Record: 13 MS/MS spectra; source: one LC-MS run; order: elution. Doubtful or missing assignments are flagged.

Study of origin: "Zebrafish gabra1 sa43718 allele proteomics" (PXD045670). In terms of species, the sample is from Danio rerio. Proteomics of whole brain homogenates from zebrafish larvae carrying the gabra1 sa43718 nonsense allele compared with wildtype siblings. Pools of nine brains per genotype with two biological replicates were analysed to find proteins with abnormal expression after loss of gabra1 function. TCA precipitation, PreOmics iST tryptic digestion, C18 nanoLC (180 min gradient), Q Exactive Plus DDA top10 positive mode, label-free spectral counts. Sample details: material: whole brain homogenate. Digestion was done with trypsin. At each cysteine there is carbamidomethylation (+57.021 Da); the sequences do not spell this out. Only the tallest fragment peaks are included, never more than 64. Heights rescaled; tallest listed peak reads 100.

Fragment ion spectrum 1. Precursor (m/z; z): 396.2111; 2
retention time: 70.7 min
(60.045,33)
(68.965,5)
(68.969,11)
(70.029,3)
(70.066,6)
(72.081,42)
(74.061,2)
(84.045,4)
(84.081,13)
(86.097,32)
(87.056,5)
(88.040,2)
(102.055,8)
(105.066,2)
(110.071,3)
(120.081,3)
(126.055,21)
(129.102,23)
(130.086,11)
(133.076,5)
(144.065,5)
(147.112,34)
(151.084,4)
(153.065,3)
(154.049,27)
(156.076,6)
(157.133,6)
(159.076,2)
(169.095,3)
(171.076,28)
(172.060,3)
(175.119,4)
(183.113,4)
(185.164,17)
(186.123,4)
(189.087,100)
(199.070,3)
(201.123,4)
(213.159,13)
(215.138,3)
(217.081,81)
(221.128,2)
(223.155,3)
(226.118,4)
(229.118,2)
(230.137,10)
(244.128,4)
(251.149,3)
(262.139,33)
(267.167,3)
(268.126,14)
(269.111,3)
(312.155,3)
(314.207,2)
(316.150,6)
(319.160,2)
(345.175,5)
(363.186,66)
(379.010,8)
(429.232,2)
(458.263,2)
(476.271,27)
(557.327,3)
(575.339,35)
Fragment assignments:
147.112  y1
262.139  y2
363.186  y3
476.271  y4
575.339  y5
217.081  b2
316.150  b3
429.232  b4
129.102  y1-H2O
130.086  y1-NH3
244.128  y2-H2O
345.175  y3-H2O
458.263  y4-H2O
557.327  y5-H2O
199.070  b2-H2O
60.045  a1
189.087  a2
185.164  internal-VI-CO
201.123  internal-EV-CO
213.159  internal-VI
215.138  internal-IT
229.118  internal-EV
314.207  internal-VIT
72.081  Imm-V
74.061  Imm-T
84.045  Imm-E-H2O
84.081  Imm-K-NH3
86.097  Imm-L/I
88.040  Imm-D
102.055  Imm-E
Best hit: SEVITDK [confident, 99%]
Modified residues: none | Backbone bonds with an ion: 5 of 6

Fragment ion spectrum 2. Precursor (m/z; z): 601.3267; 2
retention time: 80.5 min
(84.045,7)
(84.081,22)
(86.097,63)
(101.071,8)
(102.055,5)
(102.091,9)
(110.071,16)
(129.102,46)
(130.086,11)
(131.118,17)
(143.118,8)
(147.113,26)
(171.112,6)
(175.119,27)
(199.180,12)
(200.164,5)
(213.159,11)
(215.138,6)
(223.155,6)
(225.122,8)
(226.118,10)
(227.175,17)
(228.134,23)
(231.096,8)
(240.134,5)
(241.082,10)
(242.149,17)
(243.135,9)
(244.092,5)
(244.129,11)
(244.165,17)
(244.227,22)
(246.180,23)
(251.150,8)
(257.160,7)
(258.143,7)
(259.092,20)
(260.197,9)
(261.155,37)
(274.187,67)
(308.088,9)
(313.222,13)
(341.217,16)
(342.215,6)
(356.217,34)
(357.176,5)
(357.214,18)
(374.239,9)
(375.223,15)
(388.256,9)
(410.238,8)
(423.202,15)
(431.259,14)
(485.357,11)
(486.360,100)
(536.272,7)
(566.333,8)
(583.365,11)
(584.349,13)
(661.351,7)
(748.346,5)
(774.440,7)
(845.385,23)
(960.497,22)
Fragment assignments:
147.113  y1
661.351  y5
774.440  y6
960.497  y8
242.149  b2
357.176  b3
129.102  y1-H2O
130.086  y1-NH3
536.272  y9-NH3^2
225.122  b2-NH3
84.045  Imm-E-H2O
84.081  Imm-K-NH3
86.097  Imm-L/I
101.071  Imm-Q
102.055  Imm-E
Best hit: LQDALEEQKK [confident, 99%]
Modified residues: none | Backbone bonds with an ion: 5 of 9

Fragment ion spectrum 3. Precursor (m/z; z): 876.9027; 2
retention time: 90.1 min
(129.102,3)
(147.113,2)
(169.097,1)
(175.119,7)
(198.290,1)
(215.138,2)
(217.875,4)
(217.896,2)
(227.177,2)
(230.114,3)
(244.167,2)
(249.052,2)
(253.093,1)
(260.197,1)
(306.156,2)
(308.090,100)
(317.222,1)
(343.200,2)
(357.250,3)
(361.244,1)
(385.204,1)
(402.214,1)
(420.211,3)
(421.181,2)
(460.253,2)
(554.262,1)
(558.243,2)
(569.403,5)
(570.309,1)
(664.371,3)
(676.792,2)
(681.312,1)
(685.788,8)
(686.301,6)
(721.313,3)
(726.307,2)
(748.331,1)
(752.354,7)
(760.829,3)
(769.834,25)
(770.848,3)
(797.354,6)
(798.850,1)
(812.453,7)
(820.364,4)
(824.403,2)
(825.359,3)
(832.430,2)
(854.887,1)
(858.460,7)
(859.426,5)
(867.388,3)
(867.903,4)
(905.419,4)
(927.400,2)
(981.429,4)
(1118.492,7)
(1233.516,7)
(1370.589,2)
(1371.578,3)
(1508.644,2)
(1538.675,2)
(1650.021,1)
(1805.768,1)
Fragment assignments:
175.119  y1
460.253  y4
752.354  y6
867.388  y7
981.429  y8
1118.492  y9
1233.516  y10
1370.589  y11
685.788  y11^2
721.313  y12^2
1538.675  y13
769.834  y13^2
820.364  y14^2
215.138  b2
676.792  y11-H2O^2
760.829  y13-H2O^2
867.903  precursor-H2O^2
306.156  internal-PAH
421.181  internal-PAHD
558.243  internal-PAHDH
Best hit: ITPAHDHNDYEVGER [confident, 99%]
Modified residues: none | Backbone bonds with an ion: 11 of 14

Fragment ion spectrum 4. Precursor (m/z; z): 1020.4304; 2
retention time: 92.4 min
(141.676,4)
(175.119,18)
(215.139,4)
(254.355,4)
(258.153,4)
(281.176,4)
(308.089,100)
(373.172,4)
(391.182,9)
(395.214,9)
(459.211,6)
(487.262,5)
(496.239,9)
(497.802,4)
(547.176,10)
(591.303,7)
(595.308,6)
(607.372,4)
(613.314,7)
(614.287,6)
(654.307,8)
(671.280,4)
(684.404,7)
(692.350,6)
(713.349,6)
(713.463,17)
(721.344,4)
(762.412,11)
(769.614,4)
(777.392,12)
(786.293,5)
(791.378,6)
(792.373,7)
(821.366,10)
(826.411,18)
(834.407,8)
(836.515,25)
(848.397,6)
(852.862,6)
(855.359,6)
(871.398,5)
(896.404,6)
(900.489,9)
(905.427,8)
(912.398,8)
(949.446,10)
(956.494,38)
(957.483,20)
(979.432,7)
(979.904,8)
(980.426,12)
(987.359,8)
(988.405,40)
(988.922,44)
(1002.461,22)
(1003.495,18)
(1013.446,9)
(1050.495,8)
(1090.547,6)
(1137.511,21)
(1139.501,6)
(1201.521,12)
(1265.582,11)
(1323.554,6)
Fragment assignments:
175.119  y1
459.211  y3
855.359  y6
912.398  y7
1013.446  y8
1201.521  y10
852.862  y15^2
395.214  y3-CH4SO
848.397  y7-CH4SO
949.446  y8-CH4SO
1050.495  y9-CH4SO
1265.582  y11-CH4SO
547.176  b6-NH3
Best hit: YGDGGNFQSTTGHCVHM(ox)R [fairly confident, 90%]
Modified residues: oxidation on M17 | Backbone bonds with an ion: 7 of 17

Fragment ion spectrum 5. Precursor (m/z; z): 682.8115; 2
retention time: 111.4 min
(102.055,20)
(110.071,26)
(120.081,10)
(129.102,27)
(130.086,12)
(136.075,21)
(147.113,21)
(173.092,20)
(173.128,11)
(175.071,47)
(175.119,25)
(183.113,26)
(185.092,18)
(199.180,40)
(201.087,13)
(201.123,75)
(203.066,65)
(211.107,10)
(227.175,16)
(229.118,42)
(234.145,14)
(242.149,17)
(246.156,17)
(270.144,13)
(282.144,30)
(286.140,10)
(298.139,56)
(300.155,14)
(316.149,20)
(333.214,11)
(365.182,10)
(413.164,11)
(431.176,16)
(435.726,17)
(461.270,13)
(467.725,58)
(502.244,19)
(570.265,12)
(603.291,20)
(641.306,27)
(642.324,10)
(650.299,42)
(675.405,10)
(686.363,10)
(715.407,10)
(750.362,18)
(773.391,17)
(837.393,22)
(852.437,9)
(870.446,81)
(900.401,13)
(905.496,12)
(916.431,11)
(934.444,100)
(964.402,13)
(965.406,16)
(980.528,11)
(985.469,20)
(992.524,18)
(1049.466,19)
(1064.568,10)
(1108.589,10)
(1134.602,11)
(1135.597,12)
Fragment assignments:
147.113  y1
365.182  y3
502.244  y4
603.291  y5
750.362  y6
837.393  y7
934.444  y8
467.725  y8^2
1049.466  y9
203.066  b2
316.149  b3
431.176  b4
129.102  y1-H2O
130.086  y1-NH3
686.363  y6-CH4SO
773.391  y7-CH4SO
870.446  y8-CH4SO
916.431  y8-H2O
435.726  y8-CH4SO^2
985.469  y9-CH4SO
298.139  b3-H2O
413.164  b4-H2O
175.071  a2
570.265  internal-PSFTH
641.306  internal-PSFTHA
110.071  Imm-H
120.081  Imm-F
Best hit: DSLDPSFTHAM(ox)K [confident, 99%]
Modified residues: oxidation on M11 | Backbone bonds with an ion: 9 of 11
Probable second peptide in the scan: EVAASTETIQVSK (2+), giving b2 229.118, y2 234.145, b3 300.155, y3 333.214, y4 461.270, y6 675.405, y8 905.496, y9 992.524, y11 1134.602

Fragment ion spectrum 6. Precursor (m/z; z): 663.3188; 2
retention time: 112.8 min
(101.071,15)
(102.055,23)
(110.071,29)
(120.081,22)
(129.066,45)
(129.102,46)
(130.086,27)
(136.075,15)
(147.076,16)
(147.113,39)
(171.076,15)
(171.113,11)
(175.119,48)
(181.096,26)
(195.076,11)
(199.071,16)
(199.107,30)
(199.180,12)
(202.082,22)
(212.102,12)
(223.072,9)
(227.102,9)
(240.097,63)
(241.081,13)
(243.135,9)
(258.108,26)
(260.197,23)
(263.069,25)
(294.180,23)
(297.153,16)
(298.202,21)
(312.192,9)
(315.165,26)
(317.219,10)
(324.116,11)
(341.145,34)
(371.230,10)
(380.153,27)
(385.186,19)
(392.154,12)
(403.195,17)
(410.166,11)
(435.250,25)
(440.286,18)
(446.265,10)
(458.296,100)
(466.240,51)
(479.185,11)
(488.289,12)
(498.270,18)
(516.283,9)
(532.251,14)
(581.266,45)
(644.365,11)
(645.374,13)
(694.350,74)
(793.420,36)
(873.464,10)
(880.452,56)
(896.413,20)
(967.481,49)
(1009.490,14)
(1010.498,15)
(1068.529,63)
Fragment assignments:
175.119  y1
466.240  y3
581.266  y4
694.350  y5
793.420  y6
880.452  y7
967.481  y8
1068.529  y9
258.108  b2
240.097  b2-H2O
241.081  b2-NH3
341.145  b3-H2O
102.055  a1
101.071  Imm-Q
136.075  Imm-Y
Best hit: EQTSSVIDYQR [confident, 99%]
Modified residues: none | Backbone bonds with an ion: 8 of 10

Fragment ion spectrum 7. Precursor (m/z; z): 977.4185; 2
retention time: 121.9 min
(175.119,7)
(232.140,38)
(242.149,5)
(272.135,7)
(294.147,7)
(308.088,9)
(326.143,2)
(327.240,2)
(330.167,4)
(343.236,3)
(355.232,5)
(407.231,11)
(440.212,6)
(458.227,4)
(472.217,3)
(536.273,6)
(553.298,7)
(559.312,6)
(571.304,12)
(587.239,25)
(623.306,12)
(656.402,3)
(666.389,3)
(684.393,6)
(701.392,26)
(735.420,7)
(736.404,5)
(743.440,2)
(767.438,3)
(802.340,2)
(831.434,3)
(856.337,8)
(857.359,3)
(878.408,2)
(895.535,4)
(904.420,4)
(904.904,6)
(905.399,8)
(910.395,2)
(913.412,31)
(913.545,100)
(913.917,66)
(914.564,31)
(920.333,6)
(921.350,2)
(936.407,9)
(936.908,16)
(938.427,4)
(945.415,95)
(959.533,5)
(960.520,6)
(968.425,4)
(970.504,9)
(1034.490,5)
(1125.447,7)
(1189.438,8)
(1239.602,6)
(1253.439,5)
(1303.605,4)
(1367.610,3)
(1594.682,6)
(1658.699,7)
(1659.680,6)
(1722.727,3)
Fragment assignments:
175.119  y1
232.140  y2
701.392  y7
1034.490  y10
272.135  b2
472.217  b4
587.239  b5
920.333  b8
1253.439  b11
326.143  b3-NH3
856.337  b8-CH4SO
1189.438  b11-CH4SO
1658.699  b16-CH4SO
945.415  precursor-CH4SO^2
Best hit: RDAEDAM(ox)DAM(ox)DGALLDGR [tentative, 45%]; or RDAEDAM(ox)DAM(ox)DGAILDGR [tentative, 45%]
The sequence fits with Ile and with Leu.

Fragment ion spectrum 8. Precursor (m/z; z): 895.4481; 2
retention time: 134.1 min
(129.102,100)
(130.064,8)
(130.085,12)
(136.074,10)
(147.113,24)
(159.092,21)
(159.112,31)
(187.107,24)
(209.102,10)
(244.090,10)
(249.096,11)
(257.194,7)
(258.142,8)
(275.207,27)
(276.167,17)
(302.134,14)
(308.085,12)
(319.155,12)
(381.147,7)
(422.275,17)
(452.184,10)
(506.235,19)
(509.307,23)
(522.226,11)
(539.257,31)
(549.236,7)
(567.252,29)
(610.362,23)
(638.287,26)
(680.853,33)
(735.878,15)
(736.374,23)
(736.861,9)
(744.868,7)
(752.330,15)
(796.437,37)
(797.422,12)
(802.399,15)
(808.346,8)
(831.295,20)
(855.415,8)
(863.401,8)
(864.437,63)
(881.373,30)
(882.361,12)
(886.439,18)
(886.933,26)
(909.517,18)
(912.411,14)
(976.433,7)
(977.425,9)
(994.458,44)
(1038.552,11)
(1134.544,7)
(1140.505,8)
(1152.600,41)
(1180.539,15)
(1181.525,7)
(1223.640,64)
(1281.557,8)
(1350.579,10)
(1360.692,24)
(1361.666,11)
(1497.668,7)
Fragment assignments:
147.113  y1
275.207  y2
422.275  y3
509.307  y4
796.437  y6
909.517  y7
1038.552  y8
1152.600  y9
1223.640  y10
1360.692  y11
680.853  y11^2
802.399  y13^2
187.107  b2
302.134  b3
567.252  b5
638.287  b6
752.330  b7
881.373  b8
994.458  b9
1180.539  b10
129.102  y1-H2O
130.085  y1-NH3
735.878  y12-H2O^2
736.374  y12-NH3^2
549.236  b5-H2O
977.425  b9-NH3
1497.668  b13-H2O
159.112  a2
539.257  a5
886.439  precursor-H2O^2
886.933  precursor-NH3^2
209.102  internal-HA
159.092  Imm-W
Best hit: SVDQHANEIWTSFKK [confident, 99%]
Modified residues: none | Backbone bonds with an ion: 13 of 14

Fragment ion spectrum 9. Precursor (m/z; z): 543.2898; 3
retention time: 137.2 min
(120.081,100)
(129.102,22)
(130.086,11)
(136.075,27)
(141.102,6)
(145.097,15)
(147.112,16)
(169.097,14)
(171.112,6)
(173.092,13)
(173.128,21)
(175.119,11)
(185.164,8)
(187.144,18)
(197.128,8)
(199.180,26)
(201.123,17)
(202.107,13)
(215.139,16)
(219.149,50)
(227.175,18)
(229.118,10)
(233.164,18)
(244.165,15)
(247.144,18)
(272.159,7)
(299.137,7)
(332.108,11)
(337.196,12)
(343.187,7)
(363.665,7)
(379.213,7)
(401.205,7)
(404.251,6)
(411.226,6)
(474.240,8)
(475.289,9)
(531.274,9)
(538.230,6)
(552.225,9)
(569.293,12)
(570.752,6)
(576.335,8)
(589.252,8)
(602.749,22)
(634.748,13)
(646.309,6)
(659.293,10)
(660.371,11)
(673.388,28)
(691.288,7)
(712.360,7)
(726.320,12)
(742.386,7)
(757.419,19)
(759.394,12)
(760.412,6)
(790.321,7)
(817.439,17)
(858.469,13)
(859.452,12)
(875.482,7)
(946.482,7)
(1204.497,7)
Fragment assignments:
147.112  y1
404.251  y4
475.289  y5
576.335  y6
673.388  y7
337.196  y7^2
760.412  y8
817.439  y9
946.482  y10
173.092  b2
272.159  b3
401.205  b4
569.293  b6
129.102  y1-H2O
130.086  y1-NH3
145.097  a2
244.165  a3
411.226  internal-EPAL
Best hit: TAVEPALEGSPTAGSLK [confident, 99%]
Modified residues: none | Backbone bonds with an ion: 12 of 16

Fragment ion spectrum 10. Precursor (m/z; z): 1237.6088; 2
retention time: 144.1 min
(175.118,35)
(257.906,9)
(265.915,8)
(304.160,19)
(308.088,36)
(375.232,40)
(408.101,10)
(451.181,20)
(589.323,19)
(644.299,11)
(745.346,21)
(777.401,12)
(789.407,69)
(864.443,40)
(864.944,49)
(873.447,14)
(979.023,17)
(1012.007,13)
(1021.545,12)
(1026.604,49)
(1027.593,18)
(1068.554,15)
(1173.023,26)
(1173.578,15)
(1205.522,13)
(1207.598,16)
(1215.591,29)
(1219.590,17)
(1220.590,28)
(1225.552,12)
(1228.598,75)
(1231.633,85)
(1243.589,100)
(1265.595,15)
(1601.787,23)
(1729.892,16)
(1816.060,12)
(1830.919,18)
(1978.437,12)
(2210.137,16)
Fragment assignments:
175.118  y1
304.160  y2
644.299  y5
745.346  y6
1068.554  y9
1231.633  y10
1601.787  y14
873.447  b8
1243.589  b12
1729.892  b16
1830.919  b17
1215.591  a12
1228.598  precursor-H2O^2
Best hit: ETSLGQTRPASDYPLITPNEER [fairly confident, 90%]
Modified residues: none | Backbone bonds with an ion: 7 of 21

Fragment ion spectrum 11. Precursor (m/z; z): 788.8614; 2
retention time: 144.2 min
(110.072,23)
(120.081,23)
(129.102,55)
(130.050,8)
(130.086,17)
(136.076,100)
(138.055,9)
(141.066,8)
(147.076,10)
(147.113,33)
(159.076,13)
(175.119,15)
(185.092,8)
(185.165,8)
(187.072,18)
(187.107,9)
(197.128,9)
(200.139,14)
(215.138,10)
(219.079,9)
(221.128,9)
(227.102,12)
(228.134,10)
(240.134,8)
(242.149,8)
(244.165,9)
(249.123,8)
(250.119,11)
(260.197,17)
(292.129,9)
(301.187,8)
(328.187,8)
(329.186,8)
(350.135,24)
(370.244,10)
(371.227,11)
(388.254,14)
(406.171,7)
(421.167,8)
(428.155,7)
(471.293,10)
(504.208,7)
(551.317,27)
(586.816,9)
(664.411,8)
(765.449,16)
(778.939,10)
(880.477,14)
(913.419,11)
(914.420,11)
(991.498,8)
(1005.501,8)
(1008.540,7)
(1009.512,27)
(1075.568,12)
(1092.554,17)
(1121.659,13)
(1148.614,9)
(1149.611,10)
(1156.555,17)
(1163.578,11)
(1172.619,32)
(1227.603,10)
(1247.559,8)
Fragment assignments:
147.113  y1
260.197  y2
388.254  y3
551.317  y4
664.411  y5
765.449  y6
880.477  y7
1009.512  y8
1156.555  y9
1227.603  y10
187.072  b2
350.135  b3
421.167  b4
129.102  y1-H2O
130.086  y1-NH3
370.244  y3-H2O
371.227  y3-NH3
991.498  y8-H2O
1092.554  y9-CH4SO
504.208  b5-CH4SO
159.076  a2
197.128  internal-TI-H2O
215.138  internal-TI
219.079  internal-AM(ox)
242.149  internal-QL
292.129  internal-YQ
136.076  Imm-Y
Best hit: GEYAM(ox)EDTIYQLK [confident, 99%]
Modified residues: oxidation on M5 | Backbone bonds with an ion: 11 of 12

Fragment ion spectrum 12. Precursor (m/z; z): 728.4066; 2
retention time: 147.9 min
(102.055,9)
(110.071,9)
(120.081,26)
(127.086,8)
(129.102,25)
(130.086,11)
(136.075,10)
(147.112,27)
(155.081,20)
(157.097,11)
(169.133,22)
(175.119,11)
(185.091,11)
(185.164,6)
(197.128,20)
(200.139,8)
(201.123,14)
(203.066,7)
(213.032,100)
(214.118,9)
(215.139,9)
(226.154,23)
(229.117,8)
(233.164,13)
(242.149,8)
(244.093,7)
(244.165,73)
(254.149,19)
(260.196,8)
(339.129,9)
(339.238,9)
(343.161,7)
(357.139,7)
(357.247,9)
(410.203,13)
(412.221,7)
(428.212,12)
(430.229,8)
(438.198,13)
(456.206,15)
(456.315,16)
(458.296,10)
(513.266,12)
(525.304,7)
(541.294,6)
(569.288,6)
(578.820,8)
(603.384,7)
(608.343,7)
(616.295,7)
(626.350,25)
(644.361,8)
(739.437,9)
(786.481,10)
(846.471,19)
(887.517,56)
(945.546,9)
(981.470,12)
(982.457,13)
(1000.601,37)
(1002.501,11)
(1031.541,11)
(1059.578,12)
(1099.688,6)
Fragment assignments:
147.112  y1
244.165  y2
357.247  y3
201.123  b2
430.229  b5
129.102  y1-H2O
130.086  y1-NH3
226.154  y2-H2O
339.238  y3-H2O
412.221  b5-H2O
Best hit: LSGTAPTDLKDLPK [fairly confident, 90%]
Modified residues: none | Backbone bonds with an ion: 5 of 13

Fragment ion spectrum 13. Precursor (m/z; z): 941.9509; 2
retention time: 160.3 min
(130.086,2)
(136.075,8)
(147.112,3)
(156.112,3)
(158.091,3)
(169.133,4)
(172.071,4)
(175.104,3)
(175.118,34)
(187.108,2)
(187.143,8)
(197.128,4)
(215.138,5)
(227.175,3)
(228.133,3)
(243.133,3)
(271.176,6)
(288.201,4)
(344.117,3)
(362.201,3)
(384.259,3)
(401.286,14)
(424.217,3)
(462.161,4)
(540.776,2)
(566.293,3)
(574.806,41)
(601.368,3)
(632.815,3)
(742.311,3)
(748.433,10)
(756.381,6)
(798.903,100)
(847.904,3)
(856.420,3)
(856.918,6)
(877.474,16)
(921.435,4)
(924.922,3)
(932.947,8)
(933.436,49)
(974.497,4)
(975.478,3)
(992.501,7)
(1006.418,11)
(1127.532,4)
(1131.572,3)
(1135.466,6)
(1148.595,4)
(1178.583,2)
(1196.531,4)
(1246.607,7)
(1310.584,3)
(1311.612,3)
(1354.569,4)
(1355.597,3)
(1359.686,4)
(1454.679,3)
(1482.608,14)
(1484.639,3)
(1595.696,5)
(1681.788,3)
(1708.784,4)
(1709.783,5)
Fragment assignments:
175.118  y1
288.201  y2
401.286  y3
601.368  y5
748.433  y6
877.474  y7
992.501  y8
1148.595  y9
574.806  y9^2
798.903  y13^2
856.420  y14^2
172.071  b2
344.117  b4
1006.418  b9
1135.466  b10
1482.608  b13
1595.696  b14
1708.784  b15
158.091  y1-NH3
271.176  y2-NH3
384.259  y3-NH3
974.497  y8-H2O
975.478  y8-NH3
1131.572  y9-NH3
566.293  y9-NH3^2
1246.607  y10-NH3
1359.686  y11-NH3
847.904  y14-NH3^2
932.947  precursor-H2O^2
933.436  precursor-NH3^2
215.138  internal-EI-CO
227.175  internal-II
243.133  internal-EI
136.075  Imm-Y
856.918  y14^2 13C
1709.783  b15 13C
Best hit: NGDGYIDRDEFAEIIR [confident, 99%]
Modified residues: none | Backbone bonds with an ion: 11 of 15